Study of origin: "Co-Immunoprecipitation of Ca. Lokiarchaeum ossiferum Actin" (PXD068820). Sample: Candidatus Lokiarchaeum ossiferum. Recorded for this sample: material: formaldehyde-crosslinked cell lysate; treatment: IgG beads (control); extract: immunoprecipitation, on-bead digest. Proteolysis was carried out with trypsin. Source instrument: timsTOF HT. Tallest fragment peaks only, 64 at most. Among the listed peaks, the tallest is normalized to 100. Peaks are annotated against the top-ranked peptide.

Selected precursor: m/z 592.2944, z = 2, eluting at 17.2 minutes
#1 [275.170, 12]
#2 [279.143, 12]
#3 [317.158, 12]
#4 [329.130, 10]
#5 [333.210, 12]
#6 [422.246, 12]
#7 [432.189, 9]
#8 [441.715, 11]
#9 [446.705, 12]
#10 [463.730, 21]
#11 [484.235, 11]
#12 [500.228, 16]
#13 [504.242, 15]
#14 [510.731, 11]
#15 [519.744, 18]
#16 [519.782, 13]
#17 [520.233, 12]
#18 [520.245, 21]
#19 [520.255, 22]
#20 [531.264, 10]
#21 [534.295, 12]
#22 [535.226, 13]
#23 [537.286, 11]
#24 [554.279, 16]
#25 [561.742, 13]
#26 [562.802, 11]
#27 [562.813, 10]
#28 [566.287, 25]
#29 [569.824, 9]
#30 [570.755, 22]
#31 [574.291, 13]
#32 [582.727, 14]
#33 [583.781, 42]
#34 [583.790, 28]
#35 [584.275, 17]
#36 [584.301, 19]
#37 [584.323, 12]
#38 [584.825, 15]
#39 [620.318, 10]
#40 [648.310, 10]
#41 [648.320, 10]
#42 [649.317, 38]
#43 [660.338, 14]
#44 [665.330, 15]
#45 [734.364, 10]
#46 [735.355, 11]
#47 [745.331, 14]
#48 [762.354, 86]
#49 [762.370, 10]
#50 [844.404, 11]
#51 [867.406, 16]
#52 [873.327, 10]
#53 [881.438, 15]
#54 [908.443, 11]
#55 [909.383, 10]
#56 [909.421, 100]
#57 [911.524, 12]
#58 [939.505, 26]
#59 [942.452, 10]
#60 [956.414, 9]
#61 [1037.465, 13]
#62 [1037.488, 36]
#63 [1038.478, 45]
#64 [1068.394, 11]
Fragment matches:
y2: 275.170
y3: 422.246
b4: 520.255
b5: 648.310
b6: 762.354
b7: 909.421
b8: 1037.488
b6-NH3: 745.331
b7-NH3^2: 446.705
b8-NH3^2: 510.731
a5: 620.318
a6: 734.364
precursor-NH3^2: 583.781
Assignment: ARYEQNFQK
How sure: 0.95
Modifications: none | Matched intensity: 33% | Protein: Nucleoside kinase (NEF87_002670, A0ABY6HSI6) | Residues: 310-318 | Taxon: Candidatus Lokiarchaeum | Neutral mass: 1182.574 Da | Order not fixed by the main ion series: A1-E4